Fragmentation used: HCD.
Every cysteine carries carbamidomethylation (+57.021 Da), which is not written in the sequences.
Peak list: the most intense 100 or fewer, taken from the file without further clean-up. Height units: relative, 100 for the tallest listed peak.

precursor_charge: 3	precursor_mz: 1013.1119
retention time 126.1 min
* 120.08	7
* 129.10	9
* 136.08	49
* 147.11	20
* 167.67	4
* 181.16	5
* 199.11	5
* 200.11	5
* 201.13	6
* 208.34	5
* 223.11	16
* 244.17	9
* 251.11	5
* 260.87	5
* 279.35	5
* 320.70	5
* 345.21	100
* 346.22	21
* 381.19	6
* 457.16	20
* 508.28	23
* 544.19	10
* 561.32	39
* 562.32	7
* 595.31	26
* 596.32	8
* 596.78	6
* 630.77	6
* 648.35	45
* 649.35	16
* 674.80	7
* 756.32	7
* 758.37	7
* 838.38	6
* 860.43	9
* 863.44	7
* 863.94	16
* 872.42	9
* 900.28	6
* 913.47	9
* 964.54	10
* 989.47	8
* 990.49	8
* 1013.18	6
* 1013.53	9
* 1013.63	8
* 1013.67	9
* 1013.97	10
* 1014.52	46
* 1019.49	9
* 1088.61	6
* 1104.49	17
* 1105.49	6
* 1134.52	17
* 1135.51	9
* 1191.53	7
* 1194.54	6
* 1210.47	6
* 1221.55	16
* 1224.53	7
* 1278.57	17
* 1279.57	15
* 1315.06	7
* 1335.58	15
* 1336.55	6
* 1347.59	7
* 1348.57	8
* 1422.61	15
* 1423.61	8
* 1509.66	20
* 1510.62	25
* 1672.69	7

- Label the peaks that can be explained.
  147.11 [y1 +K], 345.21 [y3 +PT], 508.28 [y4 +Y], 595.31 [y5 +S], 758.37 [y6 +Y], 872.42 [y7 +N], 1019.49 [y8 +F], 1134.52 [y9 +D], 1221.55 [y10 +S], 1335.58 [y11 +N], 1422.61 [y12 +S], 1509.66 [y13 +S], 1672.69 [y14 +Y], 561.32 [b5], 648.35 [b6 +S], 860.43 [b8 +PD], 989.47 [b9 +E], 1104.49 [b10 +D], 1191.53 [b11 +S], 1278.57 [b12 +S], 129.10 [y1-H2O], 1347.59 [b13-H2O], 1348.57 [b13-NH3], 674.80 [b13-NH3²⁺], 1510.62 [b14-H2O], 756.32 [b14-NH3²⁺], 199.11 [PT internal], 201.13 [SI internal], 223.11 [SY-CO internal], 251.11 [SY internal], 457.16 [PDED internal], 544.19 [PDEDS internal], 120.08 [immonium F], 136.08 [immonium Y], 346.22 [y3 iso1], 562.32 [b5 iso1], 596.32 [y5 iso1], 649.35 [b6 iso1], 1105.49 [b10 iso1], 1279.57 [b12 iso1], 1423.61 [y12 iso1]

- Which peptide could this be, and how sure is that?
  GRFSISPDEDSSSYSSNSDFNYSYPTK (very high)